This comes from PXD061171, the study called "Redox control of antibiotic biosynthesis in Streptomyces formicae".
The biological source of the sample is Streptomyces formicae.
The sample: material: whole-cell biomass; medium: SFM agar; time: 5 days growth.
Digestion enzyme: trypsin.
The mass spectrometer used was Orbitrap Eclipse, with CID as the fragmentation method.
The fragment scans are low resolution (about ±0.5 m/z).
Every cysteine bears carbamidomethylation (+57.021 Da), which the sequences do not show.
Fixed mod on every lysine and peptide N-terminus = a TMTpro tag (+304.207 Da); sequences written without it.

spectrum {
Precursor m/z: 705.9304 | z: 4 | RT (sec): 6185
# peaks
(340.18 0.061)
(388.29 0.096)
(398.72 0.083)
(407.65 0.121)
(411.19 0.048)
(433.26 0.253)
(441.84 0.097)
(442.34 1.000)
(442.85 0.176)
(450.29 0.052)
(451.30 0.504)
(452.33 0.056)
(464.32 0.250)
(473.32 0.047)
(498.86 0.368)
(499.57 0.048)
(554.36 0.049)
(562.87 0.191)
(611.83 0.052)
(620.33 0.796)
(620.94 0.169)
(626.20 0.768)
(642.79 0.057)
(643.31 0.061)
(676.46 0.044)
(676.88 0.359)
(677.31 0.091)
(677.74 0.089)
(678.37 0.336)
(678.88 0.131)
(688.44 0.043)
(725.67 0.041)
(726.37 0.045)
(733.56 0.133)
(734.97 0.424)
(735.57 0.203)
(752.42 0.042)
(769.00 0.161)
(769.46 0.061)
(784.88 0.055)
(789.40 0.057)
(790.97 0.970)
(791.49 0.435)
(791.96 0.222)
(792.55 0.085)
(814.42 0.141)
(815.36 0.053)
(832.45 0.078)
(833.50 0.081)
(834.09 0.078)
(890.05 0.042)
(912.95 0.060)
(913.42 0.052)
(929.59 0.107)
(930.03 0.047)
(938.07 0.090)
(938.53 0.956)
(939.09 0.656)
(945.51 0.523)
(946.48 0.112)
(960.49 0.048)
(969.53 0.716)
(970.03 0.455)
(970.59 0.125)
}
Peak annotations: 442.34 is y2 2+, 938.53 is y11 2+, 626.20 is y11 3+, 969.53 is b17 2+, 945.51 is b8, 451.30 is y1, 791.49 is b14 2+, 734.97 is b13 2+, 498.86 is y3 2+, 676.88 is y6 2+, 678.37 is b12 2+, 433.26 is b2, 562.87 is y4 2+, 769.00 is y8 2+, 814.42 is b7-H2O, 733.56 is y7 2+, 946.48 is b8 13C, 929.59 is y11-H2O 2+, 833.50 is y9 2+, 832.45 is b7, 912.95 is b16 2+, 452.33 is y1 13C, 815.36 is b7-H2O 13C, 688.44 is b5, 890.05 is y10 2+
Hits:
  GAPGTGSLPLEALLDQLKK (99%)
Chemical formula: C109[13C]21H221N25[15N]6O36
Calculated mass: 2819.6942 Da
Mass error: -0.6 ppm
Share of listed intensity explained: 57%
Bonds covered: 14 of 18
Protein: Hydroxypyruvate isomerase (KY5_6539c, A0A291QJ56)
Observed mass: 2819.692 Da